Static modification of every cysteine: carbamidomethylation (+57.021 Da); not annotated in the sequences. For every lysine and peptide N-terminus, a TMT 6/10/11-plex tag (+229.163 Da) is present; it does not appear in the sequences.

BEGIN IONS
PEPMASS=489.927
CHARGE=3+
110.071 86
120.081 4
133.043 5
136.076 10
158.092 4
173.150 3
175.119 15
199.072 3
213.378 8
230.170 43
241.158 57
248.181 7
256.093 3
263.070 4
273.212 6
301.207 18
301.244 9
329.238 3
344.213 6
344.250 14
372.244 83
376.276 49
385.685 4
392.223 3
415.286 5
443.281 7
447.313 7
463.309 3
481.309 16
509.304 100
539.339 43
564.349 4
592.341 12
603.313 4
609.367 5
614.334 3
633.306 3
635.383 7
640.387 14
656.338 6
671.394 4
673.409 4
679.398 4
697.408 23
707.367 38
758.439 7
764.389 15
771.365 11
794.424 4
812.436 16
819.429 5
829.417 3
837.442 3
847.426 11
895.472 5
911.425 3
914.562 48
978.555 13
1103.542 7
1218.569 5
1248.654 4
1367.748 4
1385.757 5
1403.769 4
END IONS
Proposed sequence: AAHM[Oxidation]DGTYK [99%]
Modifications: oxidation on M4
Formula: C58[13C]8H104N14[15N]2O19S
Calculated monoisotopic mass: 1466.7593 Da
Matched intensity: 67%
Taxon: Homo sapiens
Observed mass: 1466.759 Da
Peptide ends: one end was not made by the enzyme
Residues whose order the peaks leave open: none
Ions assigned:
| m/z | ion |
|---|---|
| 376.276 | y1 |
| 539.339 | y2 |
| 640.387 | y3 |
| 697.408 | y4 |
| 812.436 | y5 |
| 301.207 | b1 |
| 372.244 | b2 |
| 509.304 | b3 |
| 656.338 | b4 |
| 771.365 | b5 |
| 679.398 | y4-H2O |
| 794.424 | y5-H2O |
| 895.472 | y6-CH4SO |
| 592.341 | b4-CH4SO |
| 707.367 | b5-CH4SO |
| 764.389 | b6-CH4SO |
| 911.425 | b7-H2O |
| 273.212 | a1 |
| 344.250 | a2 |
| 481.309 | a3 |
| 263.070 | int(M[Oxidation]D) |
| 110.071 | imm H |
| 136.076 | imm Y |
| 230.170 | tag ion |

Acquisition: The origin of the sample is Homo sapiens. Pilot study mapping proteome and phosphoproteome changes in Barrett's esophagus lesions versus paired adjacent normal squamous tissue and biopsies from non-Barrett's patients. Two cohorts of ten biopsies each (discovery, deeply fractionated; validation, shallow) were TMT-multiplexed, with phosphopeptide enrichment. Enzyme: trypsin. Spectra were acquired on Q Exactive HF-X. Fragments with a clear isotope pattern were recalculated as singly charged ions.